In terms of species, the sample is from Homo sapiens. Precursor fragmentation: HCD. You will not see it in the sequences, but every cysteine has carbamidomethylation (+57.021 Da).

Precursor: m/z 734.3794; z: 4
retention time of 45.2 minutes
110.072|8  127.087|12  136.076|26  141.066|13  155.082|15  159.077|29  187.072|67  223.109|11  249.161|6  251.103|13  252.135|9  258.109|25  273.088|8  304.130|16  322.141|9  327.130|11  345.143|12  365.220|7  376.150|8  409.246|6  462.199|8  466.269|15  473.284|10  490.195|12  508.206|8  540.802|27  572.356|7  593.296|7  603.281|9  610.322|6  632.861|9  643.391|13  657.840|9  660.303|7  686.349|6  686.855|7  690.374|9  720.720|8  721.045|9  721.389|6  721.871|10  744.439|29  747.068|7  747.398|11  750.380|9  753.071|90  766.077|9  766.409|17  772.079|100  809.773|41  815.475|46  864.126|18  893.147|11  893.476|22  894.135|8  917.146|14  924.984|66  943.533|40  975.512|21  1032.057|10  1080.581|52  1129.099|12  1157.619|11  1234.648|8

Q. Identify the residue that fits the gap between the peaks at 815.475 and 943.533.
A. With a residue mass of 128.059, glutamine (Q) matches the gap of 128.058.

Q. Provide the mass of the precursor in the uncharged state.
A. Take the m/z, subtract 1.00728, multiply what remains by 4, and you get 2933.488 Da.

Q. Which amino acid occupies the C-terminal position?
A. R, arginine.

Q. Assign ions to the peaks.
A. 473.284 y4; 572.356 y5; 643.391 y6; 744.439 y7; 815.475 y8; 943.533 y9; 540.802 y10++; 632.861 y12++; 690.374 y13++; 924.984 y17++; 975.512 y18++; 1032.057 y19++; 720.720 y20+++; 1129.099 y21++; 753.071 y21+++; 1157.619 y22++; 772.079 y22+++; 809.773 y23+++; 864.126 y24+++; 893.147 y25+++; 187.072 b2; 258.109 b3; 345.143 b4; 508.206 b5; 327.130 b4-H2O; 490.195 b5-H2O; 603.281 b6-H2O; 660.303 b7-H2O; 159.077 a2; 127.087 GP-CO internal; 155.082 GP internal; 223.109 SY-CO internal; 251.103 SY internal; 252.135 GPP internal; 304.130 ASY-H2O internal; 322.141 ASY internal; 365.220 LGPP internal; 409.246 PPLT internal; 110.072 H immonium; 136.076 Y immonium; 893.476 y25+++ isotope

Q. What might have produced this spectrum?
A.
#1 GEASYLGPPLTPEKDDALHQATAVANLR	99%

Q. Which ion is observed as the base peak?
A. The identity of the m/z 772.079 peak is y22+++: the last 22 residues (GPPLTPEKDDALHQATAVANLR), charge 3+.

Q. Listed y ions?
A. y4, y5, y6, y7, y8, y9, y10, y12, y13, y17, y18, y19, y20, y21, y22, y23, y24 and y25.

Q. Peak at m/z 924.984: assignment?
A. The identity of the m/z 924.984 peak is y17++: the last 17 residues (PEKDDALHQATAVANLR), charge 2+.

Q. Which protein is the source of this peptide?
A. Zinc finger and BTB domain-containing protein 46 (ZBTB46, Q86UZ6), residues 344 to 371.